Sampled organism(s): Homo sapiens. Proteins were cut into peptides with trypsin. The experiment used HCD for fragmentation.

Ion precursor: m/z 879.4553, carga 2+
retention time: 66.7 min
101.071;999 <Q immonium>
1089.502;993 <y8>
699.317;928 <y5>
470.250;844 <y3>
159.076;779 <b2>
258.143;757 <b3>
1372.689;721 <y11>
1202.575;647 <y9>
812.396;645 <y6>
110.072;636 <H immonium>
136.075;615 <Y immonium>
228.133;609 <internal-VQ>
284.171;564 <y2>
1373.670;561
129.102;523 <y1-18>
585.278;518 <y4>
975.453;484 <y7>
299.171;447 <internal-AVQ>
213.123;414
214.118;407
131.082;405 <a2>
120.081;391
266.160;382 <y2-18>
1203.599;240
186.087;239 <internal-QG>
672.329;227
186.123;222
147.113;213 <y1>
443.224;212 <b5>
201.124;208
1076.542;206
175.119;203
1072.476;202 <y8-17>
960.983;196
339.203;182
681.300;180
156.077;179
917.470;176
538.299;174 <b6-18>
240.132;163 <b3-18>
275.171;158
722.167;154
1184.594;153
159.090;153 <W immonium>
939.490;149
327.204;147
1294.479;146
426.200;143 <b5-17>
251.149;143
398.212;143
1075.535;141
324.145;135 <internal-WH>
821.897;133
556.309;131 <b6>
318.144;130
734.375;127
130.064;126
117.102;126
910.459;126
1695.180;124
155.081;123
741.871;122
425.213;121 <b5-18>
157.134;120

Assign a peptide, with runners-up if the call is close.
* SAVQGLLNYINN[+0.9840]WHK (confidence 0.98)

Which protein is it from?
Izumo sperm-egg fusion protein 4 (IZUMO4, Q1ZYL8), residues 165 to 179.